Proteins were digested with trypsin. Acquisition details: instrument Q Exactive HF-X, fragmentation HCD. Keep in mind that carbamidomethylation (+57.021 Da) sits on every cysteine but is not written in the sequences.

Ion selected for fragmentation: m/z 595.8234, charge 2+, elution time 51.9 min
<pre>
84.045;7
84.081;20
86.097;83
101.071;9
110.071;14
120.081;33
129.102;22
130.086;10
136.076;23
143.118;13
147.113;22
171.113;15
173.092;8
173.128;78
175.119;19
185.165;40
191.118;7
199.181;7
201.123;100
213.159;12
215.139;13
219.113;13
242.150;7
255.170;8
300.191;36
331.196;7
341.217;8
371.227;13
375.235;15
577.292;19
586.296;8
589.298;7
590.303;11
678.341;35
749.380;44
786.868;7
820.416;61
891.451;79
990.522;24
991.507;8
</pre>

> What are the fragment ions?
- 86.097: Imm-L/I
- 143.118: int. VA-CO
- 171.113: int. VA
- 173.092: int. AT
- 173.128: a2
- 175.119: y1
- 185.165: int. LV-CO
- 201.123: b2
- 213.159: int. LV
- 242.150: int. VAA
- 300.191: b3
- 371.227: b4
- 375.235: y3
- 577.292: y5
- 678.341: y6
- 749.380: y7
- 820.416: y8
- 891.451: y9
- 990.522: y10

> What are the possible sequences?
{"SLVAAATSDISR": 0.99}